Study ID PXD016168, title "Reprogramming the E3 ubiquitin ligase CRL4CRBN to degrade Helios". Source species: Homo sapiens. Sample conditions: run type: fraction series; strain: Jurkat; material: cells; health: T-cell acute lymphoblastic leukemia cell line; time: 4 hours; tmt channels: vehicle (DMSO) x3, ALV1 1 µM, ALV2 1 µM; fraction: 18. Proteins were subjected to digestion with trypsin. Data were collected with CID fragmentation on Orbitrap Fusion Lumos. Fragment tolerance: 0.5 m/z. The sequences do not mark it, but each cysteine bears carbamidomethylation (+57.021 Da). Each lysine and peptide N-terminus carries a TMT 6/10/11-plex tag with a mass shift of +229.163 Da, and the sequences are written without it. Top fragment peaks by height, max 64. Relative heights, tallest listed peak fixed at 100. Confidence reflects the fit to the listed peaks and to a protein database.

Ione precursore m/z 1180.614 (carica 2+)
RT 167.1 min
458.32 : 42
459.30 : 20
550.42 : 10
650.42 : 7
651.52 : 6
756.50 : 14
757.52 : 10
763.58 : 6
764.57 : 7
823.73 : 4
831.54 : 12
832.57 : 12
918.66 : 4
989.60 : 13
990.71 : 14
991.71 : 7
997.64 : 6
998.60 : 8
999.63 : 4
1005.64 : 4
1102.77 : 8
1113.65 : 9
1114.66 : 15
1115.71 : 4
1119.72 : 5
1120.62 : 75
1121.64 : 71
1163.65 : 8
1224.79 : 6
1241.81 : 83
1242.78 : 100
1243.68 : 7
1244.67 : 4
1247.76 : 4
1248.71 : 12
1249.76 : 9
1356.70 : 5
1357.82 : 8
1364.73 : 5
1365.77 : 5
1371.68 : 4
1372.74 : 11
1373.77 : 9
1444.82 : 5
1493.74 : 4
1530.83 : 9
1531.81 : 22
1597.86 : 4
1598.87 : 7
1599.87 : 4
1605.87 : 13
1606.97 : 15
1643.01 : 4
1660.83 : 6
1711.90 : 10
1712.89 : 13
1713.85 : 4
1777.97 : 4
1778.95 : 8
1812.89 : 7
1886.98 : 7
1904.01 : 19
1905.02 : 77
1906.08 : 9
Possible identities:
1) GPSIGDIEDEEPELPPAIPR (confidence 90%)
Elemental formula: C101[13C]4H167N24[15N]O36; Protein match: Mitogen-activated protein kinase kinase kinase kinase 1 (MAP4K1, Q92918); Protein's organism: Homo sapiens; Precursor neutral mass: 2359.213 Da; Stretches of unproven order: G1-D6, I7-E8, P12-E13, A17-R20
Ions assigned: 650.42 y6 | 763.58 y7 | 989.60 y9 | 1247.76 y11 | 756.50 b6 | 998.60 b8 | 1113.65 b9 | 1242.78 b10 | 1371.68 b11 | 1597.86 b13 | 1905.02 b16 | 1224.79 b10-H2O | 1886.98 b16-H2O | 999.63 b8 isotope | 1243.68 b10 isotope | 1906.08 b16 isotope